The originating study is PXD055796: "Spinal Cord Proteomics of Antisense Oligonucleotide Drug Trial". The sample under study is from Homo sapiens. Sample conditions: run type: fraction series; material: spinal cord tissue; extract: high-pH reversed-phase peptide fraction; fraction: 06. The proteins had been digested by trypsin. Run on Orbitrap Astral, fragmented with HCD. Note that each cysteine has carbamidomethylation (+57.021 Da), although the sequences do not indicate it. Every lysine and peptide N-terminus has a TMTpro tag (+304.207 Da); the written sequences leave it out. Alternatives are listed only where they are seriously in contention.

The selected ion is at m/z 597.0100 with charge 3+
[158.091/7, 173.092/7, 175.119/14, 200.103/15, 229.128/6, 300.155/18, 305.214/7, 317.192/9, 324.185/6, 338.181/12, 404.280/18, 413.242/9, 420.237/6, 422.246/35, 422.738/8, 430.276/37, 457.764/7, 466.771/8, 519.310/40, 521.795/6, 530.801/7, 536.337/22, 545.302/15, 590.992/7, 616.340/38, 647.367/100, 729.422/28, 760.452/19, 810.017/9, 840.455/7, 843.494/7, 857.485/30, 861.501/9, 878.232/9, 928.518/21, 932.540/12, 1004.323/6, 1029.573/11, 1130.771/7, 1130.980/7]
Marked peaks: y1 +R at 175.12, y3 +AA at 317.19, y4 +L at 430.28, y5 +D at 545.30, y6 +A at 616.34, y7 +L at 729.42, y8 +Q at 857.49, y9 +A at 928.52, y10 +T at 1029.57, b1 +V at 404.28, b2 +D at 519.31, b3 +Q at 647.37, b4 +L at 760.45, b5 +T at 861.50, b6 +A at 932.54, y1-NH3 at 158.09, y2-NH3 at 229.13, y8-NH3 at 840.46, y8-H2O^2+ at 420.24, b5-H2O at 843.49, int TA at 173.09, int AQ at 200.10, int LAD at 300.16, whole tag at 305.21
Leading candidate: VDQLTAQLADLAAR
Confidence: very high
Other candidates: none
PTMs: only the fixed ones | Elemental formula: C71[13C]7H134N20[15N]2O25 | Monoisotopic mass: 1788.0066 Da | Error: +0.9 ppm | Protein match: Vinculin (VCL, P18206) | Position in protein: 548-561 | Organism: Homo sapiens | Measured neutral mass: 1788.008 Da